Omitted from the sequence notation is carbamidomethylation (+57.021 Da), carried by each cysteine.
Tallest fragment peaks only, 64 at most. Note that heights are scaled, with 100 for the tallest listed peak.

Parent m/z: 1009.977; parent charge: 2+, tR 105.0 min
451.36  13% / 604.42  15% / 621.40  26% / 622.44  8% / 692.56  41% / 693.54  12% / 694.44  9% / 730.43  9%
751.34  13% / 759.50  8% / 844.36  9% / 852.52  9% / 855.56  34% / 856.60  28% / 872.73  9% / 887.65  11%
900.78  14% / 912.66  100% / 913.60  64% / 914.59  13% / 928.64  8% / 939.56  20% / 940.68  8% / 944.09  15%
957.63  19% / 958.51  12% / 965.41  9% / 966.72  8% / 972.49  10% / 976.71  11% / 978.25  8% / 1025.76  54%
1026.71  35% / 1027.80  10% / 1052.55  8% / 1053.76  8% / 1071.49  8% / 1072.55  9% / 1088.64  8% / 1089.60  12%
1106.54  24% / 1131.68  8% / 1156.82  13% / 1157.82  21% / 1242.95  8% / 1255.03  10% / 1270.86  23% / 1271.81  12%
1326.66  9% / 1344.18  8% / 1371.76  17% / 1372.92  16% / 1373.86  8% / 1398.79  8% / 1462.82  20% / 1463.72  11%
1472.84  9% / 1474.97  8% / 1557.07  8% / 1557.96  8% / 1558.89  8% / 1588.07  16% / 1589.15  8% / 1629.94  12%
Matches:
1. N[+0.9840]DSLDTTNMLGYAGILYR selected as M+1 85%
2. NDSLDTTN[+0.9840]MLGYAGILYR selected as M+1 5%
Modified residues: deamidation on N1 | Formula: C87H136N22O31S | Theoretical neutral mass: 2016.9463 Da | Share of listed intensity explained: 58% | Measured neutral mass: 2017.939 Da (M+1 peak) | Residues the ladder does not order: N1-L4, G14-I15, L16-R18
Matched peaks under the best match: 451.36: y3 | 604.42: y5-NH3 | 621.40: y5 | 622.44: y5 isotope | 692.56: y6 | 693.54: y6 isotope | 730.43: b7-H2O | 844.36: b8-H2O | 855.56: y7 | 912.66: y8 | 913.60: y8 isotope | 1025.76: y9 | 1026.71: y9 isotope | 1088.64: b10-H2O | 1089.60: b10-NH3 | 1106.54: b10 | 1156.82: y10 | 1270.86: y11 | 1271.81: y11 isotope | 1326.66: b12 | 1371.76: y12 | 1372.92: y12 isotope | 1472.84: y13 | 1588.07: y14 | 1589.15: y14 isotope

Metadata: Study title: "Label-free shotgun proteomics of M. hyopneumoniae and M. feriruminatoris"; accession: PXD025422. Species in the dataset: Mesomycoplasma hyopneumoniae 232 and Mycoplasma feriruminatoris. Conditions of this sample: strain: 232; material: cells; medium: Hayflick medium without glucose with 0.5% sodium pyruvate; time: 48 h growth. Protein digestion was performed with trypsin. For these measurements the instrument was LTQ Orbitrap Velos and fragmentation was done by CID. Low-resolution MS/MS; allow 0.5 m/z on fragment masses.